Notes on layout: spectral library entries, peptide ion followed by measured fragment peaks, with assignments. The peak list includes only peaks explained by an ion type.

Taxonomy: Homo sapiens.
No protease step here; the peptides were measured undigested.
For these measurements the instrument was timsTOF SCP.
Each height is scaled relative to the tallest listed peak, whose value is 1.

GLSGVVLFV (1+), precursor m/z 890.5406
265.16   0.10 y2
297.16   0.11 b4-H2O
315.17   0.10 b4
343.20   0.13 int. SGVV
357.22   0.07 int. LSGV
378.24   0.08 y3
386.24   0.46 a5
414.24   0.72 b5
485.31   0.47 a6
495.29   0.32 b6-H2O
513.30   1.00 b6
598.40   0.36 a7
608.38   0.21 b7-H2O
626.39   0.46 b7
745.46   0.07 a8
755.44   0.10 b8-H2O
773.46   0.27 b8
Match probability: 0.90
Next best: AVDKVIFV (0.05)

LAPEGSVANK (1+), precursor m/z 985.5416
332.20   0.09 y3
371.16   0.08 int. PEGS
431.26   0.09 y4
470.23   0.11 int. PEGSV
541.26   0.13 int. PEGSVA
555.28   0.04 b6
575.32   0.27 y6
626.35   0.05 a7
636.33   0.15 b7-H2O
654.35   0.22 b7
704.35   0.06 y7
801.41   1.00 y8
839.43   0.07 b9
872.46   0.15 y9
Match probability: 0.99